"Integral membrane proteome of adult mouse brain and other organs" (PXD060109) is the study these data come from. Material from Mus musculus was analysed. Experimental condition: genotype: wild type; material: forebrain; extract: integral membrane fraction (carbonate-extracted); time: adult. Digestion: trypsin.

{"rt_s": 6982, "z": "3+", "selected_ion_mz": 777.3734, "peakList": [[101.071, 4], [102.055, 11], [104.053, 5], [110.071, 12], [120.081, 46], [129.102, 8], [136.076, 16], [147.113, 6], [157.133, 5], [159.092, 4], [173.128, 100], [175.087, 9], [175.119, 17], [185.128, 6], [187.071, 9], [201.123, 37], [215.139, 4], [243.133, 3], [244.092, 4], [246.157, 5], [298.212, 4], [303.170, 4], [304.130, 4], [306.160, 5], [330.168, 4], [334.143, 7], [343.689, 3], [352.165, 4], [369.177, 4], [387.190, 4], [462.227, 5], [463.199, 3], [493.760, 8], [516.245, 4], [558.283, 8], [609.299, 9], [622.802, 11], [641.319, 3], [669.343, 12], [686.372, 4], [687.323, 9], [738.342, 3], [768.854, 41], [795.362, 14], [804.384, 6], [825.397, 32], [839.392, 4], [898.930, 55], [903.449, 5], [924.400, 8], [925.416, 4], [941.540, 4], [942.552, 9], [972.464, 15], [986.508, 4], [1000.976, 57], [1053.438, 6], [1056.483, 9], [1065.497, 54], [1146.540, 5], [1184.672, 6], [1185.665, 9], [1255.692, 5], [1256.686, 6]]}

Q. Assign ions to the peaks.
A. 175.119 [y1 +R]; 686.372 [y6]; 343.689 [y6++]; 986.508 [y10]; 493.760 [y10++]; 558.283 [y11++ +E]; 622.802 [y12++ +E]; 687.323 [y13++ +E]; 768.854 [y14++ +Y]; 825.397 [y15++ +I]; 898.930 [y16++ +F]; 972.464 [y17++ +F]; 1000.976 [y18++ +G]; 1065.497 [y19++ +E]; 201.123 [b2 +SL]; 330.168 [b3 +E]; 387.190 [b4 +G]; 669.343 [y6-NH3]; 1056.483 [y19-H2O++]; 369.177 [b4-H2O]; 516.245 [b5-H2O]; 173.128 [a2]; 187.071 [internal EG]; 215.139 [internal LE-CO]; 243.133 [internal LE]; 352.165 [internal GFF]; 102.055 [immonium E]; 120.081 [immonium F]; 136.076 [immonium Y]

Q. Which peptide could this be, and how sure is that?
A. SLEGFFIYEEEGSGVPGSNRR
Conf.: very high
Runners-up: -

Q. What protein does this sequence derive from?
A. Raftlin-2 (Rftn2, Q8CHX7), residues 315 to 335.